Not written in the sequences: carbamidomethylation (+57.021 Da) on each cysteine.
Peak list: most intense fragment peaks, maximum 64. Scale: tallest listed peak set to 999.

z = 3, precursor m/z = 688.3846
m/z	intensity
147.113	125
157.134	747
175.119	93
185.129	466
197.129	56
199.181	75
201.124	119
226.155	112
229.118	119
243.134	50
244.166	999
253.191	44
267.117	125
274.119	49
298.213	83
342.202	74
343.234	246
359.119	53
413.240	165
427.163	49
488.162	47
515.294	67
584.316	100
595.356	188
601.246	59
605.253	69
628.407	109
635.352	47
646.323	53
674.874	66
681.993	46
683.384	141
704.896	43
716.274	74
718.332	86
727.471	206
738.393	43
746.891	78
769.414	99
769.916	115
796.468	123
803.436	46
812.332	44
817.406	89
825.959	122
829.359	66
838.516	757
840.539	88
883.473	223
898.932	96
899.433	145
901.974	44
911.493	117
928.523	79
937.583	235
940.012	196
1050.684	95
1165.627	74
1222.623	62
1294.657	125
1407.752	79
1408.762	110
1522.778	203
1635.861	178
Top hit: ALLDIEDNEIVPIIRDPK
Probability correct: 99%
Not ruled out: nothing close
Modifications: none
Formula: C92H155N23O30
Theoretical neutral mass: 2062.1310 Da
Precursor mass error: +0.5 ppm
Explained intensity: 59%
Source protein: DUF3683 domain-containing protein (glpCD, Q0KEI0)
Position in protein: 1035-1052
Taxon: Cupriavidus necator
Explained peaks: y1 (147.113); a2 (157.134); b2 (185.129); VP internal (197.129); LD-CO internal (201.124); y2-H2O (226.155); LD internal (229.118); IE internal (243.134); y2 (244.166); b3 (298.213); LLD internal (342.202); EDN internal (359.119); b4 (413.240); EDNE internal (488.162); y4 (515.294); PIIRD internal (595.356); y12^2 (704.896); y13^2 (769.414); y13^2 13C (769.916); y14^2 (825.959); y7 (838.516); y15^2 (883.473); b16-NH3^2 (901.974); y8 (937.583); y16^2 (940.012)

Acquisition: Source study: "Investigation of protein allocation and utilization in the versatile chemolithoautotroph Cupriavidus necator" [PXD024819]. The sample derives from Cupriavidus necator H16. Sample conditions: strain: H16 (DSM 428); genome: GCA_000009285.2; material: whole cells; setting: chemostat steady state; medium: minimal medium, ammonium limitation (fructose carbon source); dilution rate: 0.25 per hour. Cleaved with trypsin. Setup: Q Exactive HF, HCD.